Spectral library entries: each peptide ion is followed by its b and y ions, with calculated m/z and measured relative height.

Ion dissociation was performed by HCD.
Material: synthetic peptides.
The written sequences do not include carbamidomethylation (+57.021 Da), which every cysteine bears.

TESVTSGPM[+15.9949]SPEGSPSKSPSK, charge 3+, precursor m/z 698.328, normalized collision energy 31
	147.113 / 7.0% "y1"
	231.098 / 66.3% "b2"
	318.130 / 28.0% "b3"
	331.198 / 23.9% "y3"
	365.708 / 2.6% "y7^2+"
	417.198 / 3.4% "b4"
	418.230 / 16.7% "y4"
	518.246 / 2.3% "b5"
	546.325 / 2.1% "y5"
	550.783 / 11.5% "y11^2+"
	594.299 / 6.7% "y12^2+"
	716.343 / 41.3% "y14^2+"
	730.409 / 26.9% "y7"
	744.854 / 54.4% "y15^2+"
	788.370 / 54.8% "y16^2+"
	817.441 / 2.1% "y8"
	838.893 / 100.0% "y17^2+"
	874.463 / 12.6% "y9"
	888.428 / 21.3% "y18^2+"
	931.944 / 85.3% "y19^2+"
	1100.558 / 32.0% "y11"
	1187.590 / 10.9% "y12"

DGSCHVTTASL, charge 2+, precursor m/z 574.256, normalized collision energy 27
	110.071 / 1.1% "Imm-H"
	132.102 / 37.5% "y1"
	173.056 / 2.1% "b2"
	219.134 / 100.0% "y2"
	260.088 / 1.7% "b3"
	290.171 / 5.5% "y3"
	391.219 / 3.0% "y4"
	429.674 / 5.0% "b8^2+"
	465.193 / 12.5% "b9^2+"
	492.266 / 1.5% "y5"
	508.709 / 13.8% "b10^2+"
	557.177 / 7.7% "b5"
	656.246 / 21.8% "b6"
	757.293 / 23.4% "b7"
	858.341 / 16.9% "b8"
	888.424 / 1.8% "y8"
	929.378 / 48.9% "b9"
	1016.410 / 28.3% "b10"

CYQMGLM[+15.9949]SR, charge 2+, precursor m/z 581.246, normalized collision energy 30
	175.119 / 22.2% "y1"
	262.151 / 8.0% "y2"
	324.101 / 43.7% "b2"
	409.186 / 16.8% "y3"
	452.160 / 55.7% "b3"
	522.270 / 5.8% "y4"
	579.292 / 89.6% "y5"
	710.332 / 100.0% "y6"
	838.391 / 86.7% "y7"

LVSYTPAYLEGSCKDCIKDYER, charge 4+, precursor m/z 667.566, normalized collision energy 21
	175.119 / 0.7% "y1"
	213.160 / 22.8% "b2"
	300.192 / 3.0% "b3"
	564.303 / 0.7% "b5"
	701.987 / 21.2% "y17^3+"
	735.670 / 12.2% "y18^3+"
	765.837 / 2.0% "y12^2+"
	790.024 / 8.3% "y19^3+"
	819.035 / 100.0% "y20^3+"
	830.359 / 1.3% "y13^2+"
	852.058 / 4.3% "y21^3+"
	968.432 / 1.1% "y15^2+"
	1052.477 / 7.8% "y17^2+"
	1103.001 / 2.2% "y18^2+"

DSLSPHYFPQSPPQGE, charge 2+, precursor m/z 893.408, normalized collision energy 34
	148.060 / 2.9% "y1"
	203.066 / 1.8% "b2"
	205.082 / 1.1% "y2"
	316.150 / 1.6% "b3"
	333.140 / 3.2% "y3"
	403.182 / 3.3% "b4"
	430.193 / 31.7% "y4"
	500.235 / 1.3% "b5"
	527.246 / 100.0% "y5"
	614.278 / 8.4% "y6"
	630.288 / 1.1% "b11^2+"
	637.294 / 14.8% "b6"
	678.815 / 1.0% "b12^2+"
	742.337 / 1.6% "y7"
	800.357 / 23.6% "b7"
	839.389 / 7.8% "y8"
	947.426 / 28.7% "b8"
	1044.479 / 1.2% "b9"
	1172.537 / 4.2% "b10"
	1259.569 / 5.1% "b11"

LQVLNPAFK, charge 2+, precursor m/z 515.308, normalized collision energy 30
	147.113 / 13.5% "y1"
	242.150 / 76.2% "b2"
	294.181 / 7.0% "y2"
	341.218 / 12.8% "b3"
	462.271 / 33.4% "y4"
	576.314 / 17.9% "y5"
	689.398 / 41.7% "y6"
	788.466 / 100.0% "y7"
	916.525 / 7.2% "y8"

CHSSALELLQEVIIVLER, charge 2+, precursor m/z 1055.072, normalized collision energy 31
	175.119 / 17.0% "y1"
	298.097 / 100.0% "b2"
	304.162 / 5.5% "y2"
	385.129 / 23.3% "b3"
	417.246 / 19.2% "y3"
	472.161 / 10.3% "b4"
	516.314 / 20.2% "y4"
	543.198 / 24.1% "b5"
	629.398 / 15.3% "y5"
	634.801 / 2.2% "b11^2+"
	656.282 / 26.0% "b6"
	742.482 / 13.9% "y6"
	785.325 / 29.9% "b7"
	841.551 / 15.0% "y7"
	898.409 / 23.1% "b8"
	970.593 / 23.0% "y8"
	975.057 / 4.6% "y17^2+"
	1011.493 / 14.9% "b9"
	1098.652 / 38.8% "y9"
	1139.551 / 5.4% "b10"
	1211.736 / 44.5% "y10"
	1268.594 / 5.6% "b11"
	1324.820 / 37.8% "y11"
	1367.662 / 7.2% "b12"
	1453.862 / 32.1% "y12"
	1480.746 / 2.2% "b13"
	1566.947 / 18.7% "y13"
	1637.984 / 8.0% "y14"
	1725.016 / 11.9% "y15"
	1812.048 / 11.3% "y16"